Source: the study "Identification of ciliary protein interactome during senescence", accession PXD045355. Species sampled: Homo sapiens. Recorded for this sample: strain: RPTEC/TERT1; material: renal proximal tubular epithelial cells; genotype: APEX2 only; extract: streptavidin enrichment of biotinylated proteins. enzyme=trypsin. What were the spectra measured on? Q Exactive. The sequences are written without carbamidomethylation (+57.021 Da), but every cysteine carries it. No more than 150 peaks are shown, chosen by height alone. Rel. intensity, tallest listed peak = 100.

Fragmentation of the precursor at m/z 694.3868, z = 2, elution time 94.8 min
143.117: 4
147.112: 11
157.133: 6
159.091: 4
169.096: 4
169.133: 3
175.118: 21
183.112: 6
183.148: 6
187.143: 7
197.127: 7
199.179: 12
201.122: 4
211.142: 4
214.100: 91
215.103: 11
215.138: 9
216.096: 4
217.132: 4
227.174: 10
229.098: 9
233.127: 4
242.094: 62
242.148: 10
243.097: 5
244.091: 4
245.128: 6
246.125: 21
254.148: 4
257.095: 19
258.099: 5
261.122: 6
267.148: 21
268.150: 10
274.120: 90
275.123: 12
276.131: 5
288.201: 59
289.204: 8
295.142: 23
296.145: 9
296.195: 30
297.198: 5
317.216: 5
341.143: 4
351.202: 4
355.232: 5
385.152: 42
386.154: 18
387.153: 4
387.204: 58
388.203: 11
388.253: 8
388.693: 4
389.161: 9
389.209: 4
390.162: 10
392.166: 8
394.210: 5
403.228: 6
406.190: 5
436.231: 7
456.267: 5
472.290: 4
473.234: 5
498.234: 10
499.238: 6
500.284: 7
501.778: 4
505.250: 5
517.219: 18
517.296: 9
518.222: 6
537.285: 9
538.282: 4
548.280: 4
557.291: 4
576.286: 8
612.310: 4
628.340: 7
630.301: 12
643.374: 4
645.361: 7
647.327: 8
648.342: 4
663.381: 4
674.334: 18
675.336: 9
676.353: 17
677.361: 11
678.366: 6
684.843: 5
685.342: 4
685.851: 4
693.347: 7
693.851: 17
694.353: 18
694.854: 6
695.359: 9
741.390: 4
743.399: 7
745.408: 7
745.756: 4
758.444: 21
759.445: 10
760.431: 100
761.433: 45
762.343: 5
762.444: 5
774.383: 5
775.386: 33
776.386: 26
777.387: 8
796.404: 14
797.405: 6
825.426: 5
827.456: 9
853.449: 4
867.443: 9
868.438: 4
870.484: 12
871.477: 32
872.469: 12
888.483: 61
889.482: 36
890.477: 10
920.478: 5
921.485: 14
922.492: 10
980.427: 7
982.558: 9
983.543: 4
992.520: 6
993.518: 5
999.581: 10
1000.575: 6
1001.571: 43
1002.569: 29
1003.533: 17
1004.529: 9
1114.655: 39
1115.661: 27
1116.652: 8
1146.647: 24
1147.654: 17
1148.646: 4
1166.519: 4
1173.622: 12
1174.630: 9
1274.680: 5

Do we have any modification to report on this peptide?
Nope.

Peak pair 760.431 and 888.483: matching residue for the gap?
The gap comes to 128.052. The residue that fits is glutamine (Q), residue mass 128.059.

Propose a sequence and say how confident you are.
LCLIQPFIDLR - fairly confident, 90%

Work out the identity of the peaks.
- 175.118: y1+
- 199.179: int(LI-CO)
- 217.132: int(PF-CO)
- 227.174: int(LI)
- 242.148: int(IQ)
- 245.128: int(PF)
- 246.125: a2+
- 274.120: b2+
- 275.123: b2+ isotope
- 288.201: y2+
- 289.204: y2+ isotope
- 355.232: int(LIQ)
- 387.204: b3+
- 388.203: b3+ isotope
- 403.228: y3+
- 436.231: y7-NH3++
- 472.290: a4+
- 473.234: int(PFID)
- 500.284: b4+
- 628.340: b5+
- 645.361: y5-H2O+
- 663.381: y5+
- 743.399: y6-NH3+
- 760.431: y6+
- 761.433: y6+ isotope
- 870.484: y7-H2O+
- 872.469: b7+
- 888.483: y7+
- 889.482: y7+ isotope
- 1001.571: y8+
- 1002.569: y8+ isotope
- 1114.655: y9+
- 1115.661: y9+ isotope
- 1274.680: y10+

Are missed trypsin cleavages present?
Zero missed sites.

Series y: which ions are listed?
y1, y2, y3, y5, y6, y7, y8, y9 and y10.

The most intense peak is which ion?
The ion y6+ gives the peak at m/z 760.431; it corresponds to the last 6 residues (PFIDLR), charge 1+.

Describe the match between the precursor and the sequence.
theoretical_mz=694.3919; error=-7.4 ppm.